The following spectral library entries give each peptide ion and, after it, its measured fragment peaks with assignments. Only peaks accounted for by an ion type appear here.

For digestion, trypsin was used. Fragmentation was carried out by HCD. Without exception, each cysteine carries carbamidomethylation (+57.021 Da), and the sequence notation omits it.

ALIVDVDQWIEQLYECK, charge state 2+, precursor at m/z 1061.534
> 147.113=343 y1
> 157.134=451 a2
> 185.129=759 b2
> 258.108=285 int. EQ
> 298.214=999 b3
> 307.143=723 y2
> 512.310=332 b5
> 599.246=791 y4
> 969.429=664 y7
> 1082.525=529 y8
Posterior probability: 0.99

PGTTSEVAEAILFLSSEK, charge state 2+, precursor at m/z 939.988
> 130.086=135 y1-NH3
> 147.113=261 y1
> 155.082=431 b2
> 159.078=126 int. GT
> 171.113=154 int. VA
> 189.086=118 int. TS
> 201.124=168 int. LS
> 217.082=187 int. SE
> 228.134=185 a3
> 238.119=227 b3-H2O
> 256.130=455 b3
> 258.147=183 y2-H2O
> 261.160=147 int. LF
> 339.167=343 b4-H2O
> 357.178=157 b4
> 363.189=253 y3
> 450.221=727 y4
> 555.244=323 b6-H2O
> 563.303=367 y5
> 573.252=386 b6
> 644.324=191 a7
> 654.311=136 b7-H2O
> 672.323=334 b7
> 710.369=438 y6
> 743.350=184 b8
> 823.460=497 y7
> 930.995=155 precursor-H2O^2+
> 931.482=278 precursor-NH3^2+
> 936.545=286 y8
> 943.435=303 b10
> 1007.576=400 y9
> 1056.514=200 b11
> 1136.618=347 y10
> 1169.592=124 b12
> 1207.659=999 y11
> 1306.727=269 y12
> 1435.749=183 y13
> 1522.790=237 y14
> 1623.846=165 y15
Posterior probability: 0.99